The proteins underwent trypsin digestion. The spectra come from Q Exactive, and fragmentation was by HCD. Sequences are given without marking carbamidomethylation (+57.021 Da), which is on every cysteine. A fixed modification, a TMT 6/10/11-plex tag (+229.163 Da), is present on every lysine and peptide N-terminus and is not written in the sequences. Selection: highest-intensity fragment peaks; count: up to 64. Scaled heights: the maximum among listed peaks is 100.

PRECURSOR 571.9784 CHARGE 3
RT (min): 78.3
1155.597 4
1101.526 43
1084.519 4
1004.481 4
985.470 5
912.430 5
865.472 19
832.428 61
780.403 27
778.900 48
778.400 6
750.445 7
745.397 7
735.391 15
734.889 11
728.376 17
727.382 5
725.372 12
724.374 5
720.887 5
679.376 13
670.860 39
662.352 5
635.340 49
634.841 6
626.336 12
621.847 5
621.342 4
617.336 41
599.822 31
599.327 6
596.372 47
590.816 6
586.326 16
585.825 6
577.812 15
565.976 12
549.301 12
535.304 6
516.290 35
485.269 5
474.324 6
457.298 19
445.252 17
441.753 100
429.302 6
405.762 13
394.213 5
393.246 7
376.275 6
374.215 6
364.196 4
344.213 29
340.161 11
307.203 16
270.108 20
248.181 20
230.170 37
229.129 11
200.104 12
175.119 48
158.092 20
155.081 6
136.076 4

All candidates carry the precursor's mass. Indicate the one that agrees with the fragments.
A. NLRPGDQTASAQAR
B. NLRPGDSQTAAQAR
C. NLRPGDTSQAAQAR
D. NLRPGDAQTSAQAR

B fits best. Matching the b and y ions to the spectrum gives 13 for A, 19 for B, 15 for C and 13 for D.

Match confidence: 99%
Interpreted peaks: b6++ (441.753) | y8 (832.428) | b10++ (635.340) | y1 (175.119) | b3-NH3 (596.372) | y11 (1101.526) | y6 (617.336) | b11++ (670.860) | intact tag (230.170) | y5 (516.290) | b9++ (599.822) | b1 (344.213) | internal PGD (270.108) | y1-NH3 (158.092) | b2 (457.298) | b6-NH3 (865.472) | y7-NH3 (728.376) | y4 (445.252) | b3++ (307.203) | b12++ 13C (735.391) | b10-H2O++ (626.336) | parent-H2O+++ (565.976) | b8++ (549.301) | internal AQ (200.104) | y2-NH3 (229.129) | b12++ (734.889) | b5-NH3 (750.445) | y7 (745.397) | b9-H2O++ (590.816) | y6-H2O (599.327) | a2 (429.302) | y3 (374.215) | internal PG (155.081) | b7++ (485.269) | b11-NH3++ (662.352) | y7-H2O (727.382) | y7-H2O++ (364.196) | y10 (1004.481)